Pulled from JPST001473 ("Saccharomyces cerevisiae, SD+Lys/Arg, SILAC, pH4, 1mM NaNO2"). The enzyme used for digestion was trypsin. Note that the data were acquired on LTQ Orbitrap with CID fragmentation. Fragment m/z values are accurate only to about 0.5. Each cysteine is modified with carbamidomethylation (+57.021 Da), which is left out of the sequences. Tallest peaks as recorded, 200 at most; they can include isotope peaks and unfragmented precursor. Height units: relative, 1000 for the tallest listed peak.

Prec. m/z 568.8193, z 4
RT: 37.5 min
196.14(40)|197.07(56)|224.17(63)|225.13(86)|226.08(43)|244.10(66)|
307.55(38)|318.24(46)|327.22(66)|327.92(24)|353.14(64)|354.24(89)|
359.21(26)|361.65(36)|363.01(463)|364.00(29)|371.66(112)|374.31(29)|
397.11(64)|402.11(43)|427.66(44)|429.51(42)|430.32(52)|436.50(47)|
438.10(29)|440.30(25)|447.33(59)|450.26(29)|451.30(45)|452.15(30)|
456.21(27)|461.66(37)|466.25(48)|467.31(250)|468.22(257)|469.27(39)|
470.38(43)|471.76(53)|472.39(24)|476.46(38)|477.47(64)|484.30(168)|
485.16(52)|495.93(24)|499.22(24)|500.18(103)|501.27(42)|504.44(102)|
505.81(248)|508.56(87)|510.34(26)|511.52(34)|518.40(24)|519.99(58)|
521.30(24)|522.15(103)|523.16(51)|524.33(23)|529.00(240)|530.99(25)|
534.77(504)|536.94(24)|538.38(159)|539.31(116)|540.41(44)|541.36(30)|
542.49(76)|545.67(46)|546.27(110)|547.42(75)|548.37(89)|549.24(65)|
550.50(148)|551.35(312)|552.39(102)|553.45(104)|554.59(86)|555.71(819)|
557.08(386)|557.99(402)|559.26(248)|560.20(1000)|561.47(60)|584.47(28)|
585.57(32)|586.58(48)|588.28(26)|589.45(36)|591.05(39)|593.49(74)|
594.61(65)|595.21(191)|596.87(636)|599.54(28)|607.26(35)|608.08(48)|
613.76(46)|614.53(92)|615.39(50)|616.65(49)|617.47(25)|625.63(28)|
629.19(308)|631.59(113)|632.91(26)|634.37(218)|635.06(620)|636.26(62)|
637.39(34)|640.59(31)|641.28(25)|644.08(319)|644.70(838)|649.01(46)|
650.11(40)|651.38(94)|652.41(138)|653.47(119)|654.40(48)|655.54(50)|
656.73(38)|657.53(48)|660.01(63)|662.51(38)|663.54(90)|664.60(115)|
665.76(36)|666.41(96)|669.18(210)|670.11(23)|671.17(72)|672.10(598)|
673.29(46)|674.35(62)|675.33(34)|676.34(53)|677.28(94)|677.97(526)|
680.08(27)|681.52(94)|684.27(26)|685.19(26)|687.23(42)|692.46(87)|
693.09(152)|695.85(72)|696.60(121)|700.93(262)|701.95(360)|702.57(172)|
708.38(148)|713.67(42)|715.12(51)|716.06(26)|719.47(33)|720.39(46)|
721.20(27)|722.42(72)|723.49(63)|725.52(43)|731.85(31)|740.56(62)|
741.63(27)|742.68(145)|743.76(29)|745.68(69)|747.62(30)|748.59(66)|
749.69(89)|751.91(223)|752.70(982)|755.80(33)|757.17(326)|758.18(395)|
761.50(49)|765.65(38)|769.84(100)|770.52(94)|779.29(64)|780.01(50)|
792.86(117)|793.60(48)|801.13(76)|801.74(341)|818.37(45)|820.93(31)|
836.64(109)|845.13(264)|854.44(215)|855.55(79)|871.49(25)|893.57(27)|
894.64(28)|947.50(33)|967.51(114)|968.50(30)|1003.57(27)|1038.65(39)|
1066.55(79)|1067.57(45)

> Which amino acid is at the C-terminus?
K = lysine.

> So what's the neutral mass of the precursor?
Multiplying (m/z − 1.00728) by 4 gives a neutral mass of 2271.248 Da.

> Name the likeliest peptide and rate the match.
QLENVSSNIVK(+4.03)NAEQHNLVK(+4.03)
Estimated confidence: almost certain

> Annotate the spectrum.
{"644.70": "y11++", "596.87": "y16+++", "635.06": "y17+++", "677.97": "y18+++", "534.77": "y14+++", "363.01": "y3+", "758.18": "y13++", "801.74": "y14++", "845.13": "y15++", "700.93": "y12++", "467.31": "b4-H2O+", "505.81": "y13+++", "854.44": "b8-H2O+ or y7-NH3+", "595.21": "y10++", "967.51": "b9-H2O+", "614.53": "y5+", "354.24": "b3-NH3+", "225.13": "b2-NH3+", "615.39": "y5+ iso1", "364.00": "y3+ iso1", "871.49": "y7+"}

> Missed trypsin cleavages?
Missed sites: 0.